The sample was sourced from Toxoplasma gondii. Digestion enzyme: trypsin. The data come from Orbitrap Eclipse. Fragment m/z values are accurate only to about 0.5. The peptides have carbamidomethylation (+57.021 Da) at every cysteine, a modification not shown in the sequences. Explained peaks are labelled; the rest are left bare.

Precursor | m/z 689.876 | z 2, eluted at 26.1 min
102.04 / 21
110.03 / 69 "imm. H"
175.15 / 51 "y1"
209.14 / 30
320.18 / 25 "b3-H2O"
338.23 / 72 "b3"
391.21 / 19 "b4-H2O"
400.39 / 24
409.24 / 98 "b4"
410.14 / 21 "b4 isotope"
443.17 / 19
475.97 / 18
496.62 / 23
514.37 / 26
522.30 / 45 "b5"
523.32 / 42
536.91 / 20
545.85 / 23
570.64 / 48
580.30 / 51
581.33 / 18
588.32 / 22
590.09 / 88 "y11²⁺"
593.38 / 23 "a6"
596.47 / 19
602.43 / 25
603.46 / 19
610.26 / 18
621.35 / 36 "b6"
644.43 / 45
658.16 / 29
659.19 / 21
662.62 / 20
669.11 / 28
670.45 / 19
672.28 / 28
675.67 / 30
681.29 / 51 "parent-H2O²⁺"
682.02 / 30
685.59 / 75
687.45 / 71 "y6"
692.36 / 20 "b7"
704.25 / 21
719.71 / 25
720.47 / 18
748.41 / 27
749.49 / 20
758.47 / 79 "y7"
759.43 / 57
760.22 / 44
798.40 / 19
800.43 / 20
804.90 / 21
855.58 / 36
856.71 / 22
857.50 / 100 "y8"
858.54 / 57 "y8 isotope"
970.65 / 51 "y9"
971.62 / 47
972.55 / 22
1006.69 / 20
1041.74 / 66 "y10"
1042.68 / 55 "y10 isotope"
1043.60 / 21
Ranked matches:
1. SLHALVAPGETQR (confident)
Mods: none
Calculated mass: 1377.7365 Da
Share of listed intensity explained: 47%
Bond coverage: 7 of 12
Source protein: Transmembrane protein (TGME49_285210, S8GQS8)
Organism: Toxoplasma gondii
Observed mass: 1377.737 Da